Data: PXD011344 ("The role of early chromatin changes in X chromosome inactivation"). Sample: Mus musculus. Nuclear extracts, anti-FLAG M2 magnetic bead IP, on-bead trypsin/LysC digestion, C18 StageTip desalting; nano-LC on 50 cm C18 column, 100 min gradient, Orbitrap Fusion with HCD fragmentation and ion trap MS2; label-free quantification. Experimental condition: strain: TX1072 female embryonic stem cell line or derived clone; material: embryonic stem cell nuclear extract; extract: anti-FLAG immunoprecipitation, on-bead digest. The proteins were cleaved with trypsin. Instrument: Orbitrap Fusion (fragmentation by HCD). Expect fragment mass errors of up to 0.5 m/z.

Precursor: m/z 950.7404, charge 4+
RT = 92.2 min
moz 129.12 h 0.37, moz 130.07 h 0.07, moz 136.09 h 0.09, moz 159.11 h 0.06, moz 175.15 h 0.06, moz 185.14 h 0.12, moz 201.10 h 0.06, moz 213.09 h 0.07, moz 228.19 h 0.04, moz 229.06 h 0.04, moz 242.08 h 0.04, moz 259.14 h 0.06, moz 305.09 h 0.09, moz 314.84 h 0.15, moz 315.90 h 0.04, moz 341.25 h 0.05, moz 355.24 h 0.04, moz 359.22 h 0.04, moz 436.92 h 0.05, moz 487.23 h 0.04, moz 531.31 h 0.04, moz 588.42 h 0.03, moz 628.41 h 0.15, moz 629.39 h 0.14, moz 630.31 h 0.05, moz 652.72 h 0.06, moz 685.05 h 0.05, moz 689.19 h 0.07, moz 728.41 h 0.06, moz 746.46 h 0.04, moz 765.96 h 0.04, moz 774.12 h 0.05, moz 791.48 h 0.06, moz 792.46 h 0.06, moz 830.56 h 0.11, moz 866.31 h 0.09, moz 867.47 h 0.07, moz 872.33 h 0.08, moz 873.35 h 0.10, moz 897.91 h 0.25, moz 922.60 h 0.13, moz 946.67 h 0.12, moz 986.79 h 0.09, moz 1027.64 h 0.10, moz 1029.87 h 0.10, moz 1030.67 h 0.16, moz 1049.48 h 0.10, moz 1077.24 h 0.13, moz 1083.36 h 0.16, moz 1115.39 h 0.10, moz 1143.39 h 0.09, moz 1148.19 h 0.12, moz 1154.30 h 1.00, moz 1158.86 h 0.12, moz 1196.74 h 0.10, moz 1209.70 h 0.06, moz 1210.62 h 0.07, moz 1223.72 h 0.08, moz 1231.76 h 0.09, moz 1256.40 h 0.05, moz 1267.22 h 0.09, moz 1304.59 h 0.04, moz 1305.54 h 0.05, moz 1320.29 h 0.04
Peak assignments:
175.15: y1
487.23: y4
728.41: y6
588.42: y10²⁺
1304.59: y11
774.12: y13²⁺
830.56: y14²⁺
922.60: y16²⁺
1030.67: y18²⁺
1115.39: y20²⁺
1223.72: y22²⁺
1154.30: y31³⁺
1196.74: y32³⁺
213.09: b2
341.25: b3
305.09: b6²⁺
866.31: b8
1027.64: y9-NH3
185.14: a2
986.79: b27³⁺ or y17²⁺
867.47: b8 M+1
Sequence: IVKPNGEKPDEFESGISQ[+0.9840]ALLELEMNSDLKAQLR
Probability: 50%
Competing matches: IVKPN[+0.9840]GEKPDEFESGISQALLELEMNSDLKAQLR (confidence 45%)
Source protein: Small ribosomal subunit protein eS7 (Rps7, P62082)